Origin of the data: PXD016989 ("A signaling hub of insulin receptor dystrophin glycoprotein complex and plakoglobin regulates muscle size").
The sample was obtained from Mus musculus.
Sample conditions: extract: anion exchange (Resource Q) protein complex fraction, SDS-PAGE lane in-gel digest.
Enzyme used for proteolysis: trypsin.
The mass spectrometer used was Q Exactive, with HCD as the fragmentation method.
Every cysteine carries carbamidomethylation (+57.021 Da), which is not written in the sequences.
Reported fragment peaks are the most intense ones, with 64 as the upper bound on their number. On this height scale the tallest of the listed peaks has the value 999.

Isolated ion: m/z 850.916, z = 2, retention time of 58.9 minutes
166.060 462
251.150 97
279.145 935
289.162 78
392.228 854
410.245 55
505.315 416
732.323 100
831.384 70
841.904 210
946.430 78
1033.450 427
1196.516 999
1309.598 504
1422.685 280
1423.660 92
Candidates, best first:
- (+27.99)-HILIYSDVAQEDGGR | 90%
PTMs: formylation on the N-terminus; Protein match: Myosin-binding protein C, fast-type (Mybpc2, Q5XKE0); Residues: 399-413; Measured neutral mass: 1699.817 Da; Order not shown by the fragments: A9-D12, G13-R15
Identified fragments: 289.162 y3 +GGR, 732.323 y7, 831.384 y8 +V, 946.430 y9 +D, 1033.450 y10 +S, 1196.516 y11 +Y, 1309.598 y12 +I, 1422.685 y13 +L, 166.060 b1 +(+27.99)-H, 279.145 b2 +I, 392.228 b3 +L, 505.315 b4 +I, 251.150 a2, 841.904 parent-H2O++